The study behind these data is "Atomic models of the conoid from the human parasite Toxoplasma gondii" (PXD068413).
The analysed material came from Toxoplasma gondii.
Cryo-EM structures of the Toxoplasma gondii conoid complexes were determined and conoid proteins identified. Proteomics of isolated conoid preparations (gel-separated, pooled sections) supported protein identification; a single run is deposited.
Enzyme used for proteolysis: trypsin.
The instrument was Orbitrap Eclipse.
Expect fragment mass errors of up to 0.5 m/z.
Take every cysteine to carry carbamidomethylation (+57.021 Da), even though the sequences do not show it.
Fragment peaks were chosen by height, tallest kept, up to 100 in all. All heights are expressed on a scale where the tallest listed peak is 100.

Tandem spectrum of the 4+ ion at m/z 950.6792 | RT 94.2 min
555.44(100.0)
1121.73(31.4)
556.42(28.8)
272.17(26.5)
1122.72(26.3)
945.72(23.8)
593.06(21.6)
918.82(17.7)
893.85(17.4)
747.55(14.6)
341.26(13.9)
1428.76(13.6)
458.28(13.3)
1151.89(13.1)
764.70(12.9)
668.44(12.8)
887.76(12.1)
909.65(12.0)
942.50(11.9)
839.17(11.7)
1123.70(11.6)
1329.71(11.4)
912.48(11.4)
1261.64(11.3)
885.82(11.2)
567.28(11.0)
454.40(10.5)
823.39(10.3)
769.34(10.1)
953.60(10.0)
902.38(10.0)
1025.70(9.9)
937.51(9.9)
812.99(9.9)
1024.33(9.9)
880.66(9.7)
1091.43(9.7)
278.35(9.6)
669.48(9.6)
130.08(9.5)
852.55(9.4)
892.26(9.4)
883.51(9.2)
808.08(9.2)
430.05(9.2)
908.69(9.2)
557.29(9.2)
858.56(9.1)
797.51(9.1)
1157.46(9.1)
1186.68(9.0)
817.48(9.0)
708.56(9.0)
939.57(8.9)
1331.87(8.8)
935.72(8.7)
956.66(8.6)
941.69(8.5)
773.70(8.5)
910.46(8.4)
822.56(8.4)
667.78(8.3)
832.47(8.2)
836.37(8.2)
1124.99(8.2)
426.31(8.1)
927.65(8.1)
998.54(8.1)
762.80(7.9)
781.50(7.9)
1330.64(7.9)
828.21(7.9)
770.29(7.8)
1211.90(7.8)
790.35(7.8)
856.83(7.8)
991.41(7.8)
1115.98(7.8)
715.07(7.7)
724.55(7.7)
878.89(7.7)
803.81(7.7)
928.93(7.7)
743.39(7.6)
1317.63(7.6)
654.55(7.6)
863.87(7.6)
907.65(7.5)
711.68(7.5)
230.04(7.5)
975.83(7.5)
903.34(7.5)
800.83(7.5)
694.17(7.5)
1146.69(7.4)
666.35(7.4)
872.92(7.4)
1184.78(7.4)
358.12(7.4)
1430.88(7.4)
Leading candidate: (+42.01)-SCCGGTVAEHEVVLDNTGDMDEM(+15.99)LPDQLIPSVPR
Assignment confidence: 50%
Other possibilities: (+42.01)-SCCGGTVAEHEVVLDNTGDM(+15.99)DEMLPDQLIPSVPR (40%)
Precursor neutral mass: 3798.688 Da
Fragment assignments (best match): b1+ 130.08, y2+ or b2-H2O+ 272.17, y5++ 278.35, y4+ 458.28, y5+ 555.44, y5+ iso1 556.42, y6+ 668.44, b13++ 715.07, y7+ 781.50, b8-H2O+ 817.48, y8+ 909.65, y8+ iso1 910.46, y10+ 1121.73, y10+ iso1 1122.72, y21++ 1186.68, b12+ 1329.71, b12+ iso1 1330.64, b13+ 1428.76